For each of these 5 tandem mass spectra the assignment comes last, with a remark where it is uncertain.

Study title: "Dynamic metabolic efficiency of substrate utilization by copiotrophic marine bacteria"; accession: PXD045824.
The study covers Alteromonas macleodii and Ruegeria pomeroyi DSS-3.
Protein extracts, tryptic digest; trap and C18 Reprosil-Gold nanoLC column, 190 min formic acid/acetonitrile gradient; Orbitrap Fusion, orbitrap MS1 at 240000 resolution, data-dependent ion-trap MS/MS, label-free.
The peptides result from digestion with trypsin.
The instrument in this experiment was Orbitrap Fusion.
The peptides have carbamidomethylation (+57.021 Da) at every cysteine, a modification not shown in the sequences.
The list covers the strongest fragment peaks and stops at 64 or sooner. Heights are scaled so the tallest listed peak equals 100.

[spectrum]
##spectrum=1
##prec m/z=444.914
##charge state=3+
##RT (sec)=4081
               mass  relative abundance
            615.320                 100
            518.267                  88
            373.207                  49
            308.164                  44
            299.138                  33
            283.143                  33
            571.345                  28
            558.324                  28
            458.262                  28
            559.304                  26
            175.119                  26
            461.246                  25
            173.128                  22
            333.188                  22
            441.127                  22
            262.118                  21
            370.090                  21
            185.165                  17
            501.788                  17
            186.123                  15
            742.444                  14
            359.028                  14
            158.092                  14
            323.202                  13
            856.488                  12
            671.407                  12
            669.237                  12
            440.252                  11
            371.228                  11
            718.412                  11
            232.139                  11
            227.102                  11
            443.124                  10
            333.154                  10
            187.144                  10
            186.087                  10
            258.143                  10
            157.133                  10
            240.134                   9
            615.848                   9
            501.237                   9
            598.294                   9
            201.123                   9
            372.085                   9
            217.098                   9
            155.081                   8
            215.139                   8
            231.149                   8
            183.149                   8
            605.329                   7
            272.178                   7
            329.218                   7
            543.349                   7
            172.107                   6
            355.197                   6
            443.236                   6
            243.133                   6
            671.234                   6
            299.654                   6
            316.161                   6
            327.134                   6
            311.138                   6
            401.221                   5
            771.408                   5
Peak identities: 175.12 y1+, 232.14 y2+, 333.19 y3+, 461.25 y4+, 518.27 y5+, 615.32 y6+, 308.16 y6++, 201.12 b2+, 329.22 b3+, 458.26 b4+, 571.35 b5+, 718.41 b6+, 158.09 y1-NH3+, 316.16 y3-NH3+, 443.24 y4-H2O+, 501.24 y5-NH3+, 598.29 y6-NH3+, 299.65 y6-NH3++, 440.25 b4-H2O+, 173.13 a2+, 543.35 a5+, 155.08 internal-PG, 186.09 internal-GQ, 215.14 internal-EI-CO, 240.13 internal-KE-H2O, 243.13 internal-EI, 258.14 internal-KE, 371.23 internal-LKE
Possible peptides:
1. SLKEIFPGQTGR | 99%
PTMs: none | Protein match: Uncharacterized protein (SPO1221, Q5LU37) | Location: 109-120 | Taxon: Ruegeria pomeroyi
Likely co-fragmented peptide: YYFNAIGKPEK (3+, m/z 443.90): 327.13 b2+, 373.21 y3+, 558.32 y5+, 671.41 y6+, 742.44 y7+, 856.49 y8+

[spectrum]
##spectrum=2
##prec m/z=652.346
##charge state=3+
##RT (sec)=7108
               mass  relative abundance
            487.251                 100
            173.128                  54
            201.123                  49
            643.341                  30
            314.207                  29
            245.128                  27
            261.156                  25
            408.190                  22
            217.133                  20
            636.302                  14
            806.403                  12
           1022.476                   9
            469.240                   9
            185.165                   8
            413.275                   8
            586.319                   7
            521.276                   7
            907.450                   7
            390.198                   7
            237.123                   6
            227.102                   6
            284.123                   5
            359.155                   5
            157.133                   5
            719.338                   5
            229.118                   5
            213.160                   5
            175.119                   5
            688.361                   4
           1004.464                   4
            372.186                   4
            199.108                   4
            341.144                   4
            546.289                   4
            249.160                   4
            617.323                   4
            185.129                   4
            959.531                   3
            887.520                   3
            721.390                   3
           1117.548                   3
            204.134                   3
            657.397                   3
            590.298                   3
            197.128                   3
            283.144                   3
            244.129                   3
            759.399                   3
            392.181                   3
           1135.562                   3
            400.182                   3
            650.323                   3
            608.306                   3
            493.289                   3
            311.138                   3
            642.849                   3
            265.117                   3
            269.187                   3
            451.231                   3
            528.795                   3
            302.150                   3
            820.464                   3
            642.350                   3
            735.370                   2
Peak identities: 204.13 y2+, 261.16 y3+, 390.20 y4+, 487.25 y5+, 244.13 y5++, 586.32 y6+, 643.34 y7+, 806.40 y8+, 907.45 y9+, 1022.48 y10+, 1135.56 y11+, 201.12 b2+, 314.21 b3+, 413.28 b4+, 657.40 b6+, 820.46 b7+, 372.19 y4-H2O+, 469.24 y5-H2O+, 1004.46 y10-H2O+, 1117.55 y11-H2O+, 173.13 a2+, 185.17 internal-VI-CO, 197.13 internal-VP, 199.11 internal-PE-CO, 213.16 internal-VI, 217.13 internal-PF-CO, 227.10 internal-PE, 229.12 internal-LD, 237.12 internal-TY-CO, 245.13 internal-PF, 265.12 internal-TY, 283.14 internal-FY-CO, 284.12 internal-PEG, 311.14 internal-FY, 341.14 internal-PEGG, 392.18 internal-YLD, 408.19 internal-PFY, 521.28 internal-PFYL, 636.30 internal-PFYLD
Possible peptides:
1. TVIVPFYLDTYGVPEGGK | 99%
PTMs: none | Protein match: Uncharacterized protein (SPO1221, Q5LU37) | Location: 124-141 | Taxon: Ruegeria pomeroyi

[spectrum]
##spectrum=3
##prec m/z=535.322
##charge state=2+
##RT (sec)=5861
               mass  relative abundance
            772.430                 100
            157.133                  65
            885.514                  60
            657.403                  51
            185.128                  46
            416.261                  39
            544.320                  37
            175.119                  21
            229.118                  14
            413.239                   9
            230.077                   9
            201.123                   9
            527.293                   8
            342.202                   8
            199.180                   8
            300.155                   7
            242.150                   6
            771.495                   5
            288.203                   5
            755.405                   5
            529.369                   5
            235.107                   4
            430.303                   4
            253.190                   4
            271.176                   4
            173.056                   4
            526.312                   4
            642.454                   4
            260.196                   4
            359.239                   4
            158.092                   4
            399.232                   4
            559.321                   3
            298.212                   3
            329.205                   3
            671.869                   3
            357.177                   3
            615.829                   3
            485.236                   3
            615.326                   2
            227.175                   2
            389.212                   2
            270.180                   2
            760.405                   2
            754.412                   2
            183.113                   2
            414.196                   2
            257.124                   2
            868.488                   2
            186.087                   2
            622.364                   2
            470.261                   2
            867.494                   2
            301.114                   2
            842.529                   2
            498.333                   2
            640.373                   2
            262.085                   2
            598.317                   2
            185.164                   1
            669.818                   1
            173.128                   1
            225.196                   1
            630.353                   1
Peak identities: 175.12 y1+, 288.20 y2+, 359.24 y3+, 416.26 y4+, 544.32 y5+, 657.40 y6+, 329.21 y6++, 772.43 y7+, 885.51 y8+, 185.13 b2+, 298.21 b3+, 413.24 b4+, 158.09 y1-NH3+, 271.18 y2-NH3+, 399.23 y4-NH3+, 527.29 y5-NH3+, 640.37 y6-NH3+, 755.41 y7-NH3+, 868.49 y8-NH3+, 157.13 a2+, 526.31 prec-H2O++, 186.09 internal-QG, 199.18 internal-LI-CO, 201.12 internal-ID-CO, 227.18 internal-LI, 229.12 internal-ID, 242.15 internal-LQ, 257.12 internal-QGA, 342.20 internal-LID, 357.18 internal-DLQ, 414.20 internal-DLQG, 470.26 internal-IDLQ
Possible peptides:
1. ALIDLQGALR | 99%
PTMs: none | Protein match: Uncharacterized protein (SPO1221, Q5LU37) | Location: 377-386 | Taxon: Ruegeria pomeroyi
Likely co-fragmented peptide: DGGAEIVGLLK (2+, m/z 536.31): 173.06 b2+, 230.08 b3+, 260.20 y2+, 301.11 b4+, 430.30 y4+, 529.37 y5+, 642.45 y6+, 771.50 y7+, 842.53 y8+

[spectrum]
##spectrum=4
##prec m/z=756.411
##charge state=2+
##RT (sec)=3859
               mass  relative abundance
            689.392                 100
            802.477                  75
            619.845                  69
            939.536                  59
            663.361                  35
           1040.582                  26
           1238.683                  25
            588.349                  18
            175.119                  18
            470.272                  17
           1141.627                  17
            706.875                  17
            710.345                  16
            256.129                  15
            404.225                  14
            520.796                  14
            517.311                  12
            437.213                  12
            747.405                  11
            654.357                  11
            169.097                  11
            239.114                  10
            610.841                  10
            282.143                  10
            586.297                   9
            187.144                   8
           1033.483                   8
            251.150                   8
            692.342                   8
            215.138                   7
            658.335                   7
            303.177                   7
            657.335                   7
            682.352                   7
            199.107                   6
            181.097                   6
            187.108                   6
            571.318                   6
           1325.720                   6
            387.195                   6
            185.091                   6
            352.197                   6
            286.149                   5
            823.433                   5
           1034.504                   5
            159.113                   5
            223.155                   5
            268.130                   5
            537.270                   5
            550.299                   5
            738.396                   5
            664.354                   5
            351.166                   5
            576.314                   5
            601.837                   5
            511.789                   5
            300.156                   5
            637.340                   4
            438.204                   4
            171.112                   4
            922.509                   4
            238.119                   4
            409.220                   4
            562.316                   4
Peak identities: 175.12 y1+, 303.18 y3+, 404.23 y4+, 517.31 y5+, 588.35 y6+, 689.39 y7+, 802.48 y8+, 939.54 y9+, 470.27 y9++, 1040.58 y10+, 520.80 y10++, 1141.63 y11+, 571.32 y11++, 1238.68 y12+, 619.85 y12++, 1325.72 y13+, 663.36 y13++, 706.88 y14++, 187.11 b2+, 710.35 b7+, 823.43 b8+, 286.15 y3-NH3+, 387.20 y4-NH3+, 922.51 y9-NH3+, 511.79 y10-H2O++, 562.32 y11-H2O++, 610.84 y12-H2O++, 654.36 y13-H2O++, 169.10 b2-H2O+, 256.13 b3-H2O+, 692.34 b7-H2O+, 159.11 a2+, 682.35 a7+, 747.41 prec-H2O++, 171.11 internal-PT-CO, 181.10 internal-PT-H2O, 185.09 internal-SP, 187.14 internal-IT-CO, 199.11 internal-PT, 215.14 internal-IT, 223.16 internal-HI-CO, 239.11 internal-TH, 251.15 internal-HI, 282.14 internal-PTT-H2O, 300.16 internal-PTT, 352.20 internal-THI, 437.21 internal-PTTH, 550.30 internal-PTTHI
Possible peptides:
1. VSSPTTHITALTGAR | 99%
PTMs: none | Protein match: Uncharacterized protein (SPO1221, Q5LU37) | Location: 73-87 | Taxon: Ruegeria pomeroyi

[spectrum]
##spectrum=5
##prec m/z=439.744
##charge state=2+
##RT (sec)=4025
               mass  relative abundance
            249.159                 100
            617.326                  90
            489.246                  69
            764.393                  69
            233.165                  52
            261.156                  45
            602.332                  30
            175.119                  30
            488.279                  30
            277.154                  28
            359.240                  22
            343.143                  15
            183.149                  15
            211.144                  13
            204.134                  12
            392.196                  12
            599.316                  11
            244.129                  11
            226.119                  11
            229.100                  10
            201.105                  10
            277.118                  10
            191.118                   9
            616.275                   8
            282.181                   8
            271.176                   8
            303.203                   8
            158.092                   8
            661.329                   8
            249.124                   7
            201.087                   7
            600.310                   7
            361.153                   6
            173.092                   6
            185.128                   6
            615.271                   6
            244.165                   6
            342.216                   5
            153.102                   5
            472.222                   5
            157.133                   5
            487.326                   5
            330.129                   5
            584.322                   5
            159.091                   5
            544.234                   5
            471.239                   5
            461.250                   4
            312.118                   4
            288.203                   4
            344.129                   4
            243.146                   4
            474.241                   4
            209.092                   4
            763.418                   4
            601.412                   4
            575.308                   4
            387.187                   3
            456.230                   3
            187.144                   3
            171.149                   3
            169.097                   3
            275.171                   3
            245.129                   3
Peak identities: 261.16 y2+, 392.20 y3+, 489.25 y4+, 245.13 y4++, 602.33 y5+, 277.15 b2+, 243.15 y2-H2O+, 244.13 y2-NH3+, 471.24 y4-H2O+, 472.22 y4-NH3+, 249.16 a2+, 343.14 internal-PMN, 456.23 internal-IPMN
Possible peptides:
1. YIIPMNK | 80%
Likely co-fragmented peptide: IFEEALR (2+, m/z 439.24): 175.12 y1+, 288.20 y2+, 359.24 y3+, 488.28 y4+, 617.33 y5+, 764.39 y6+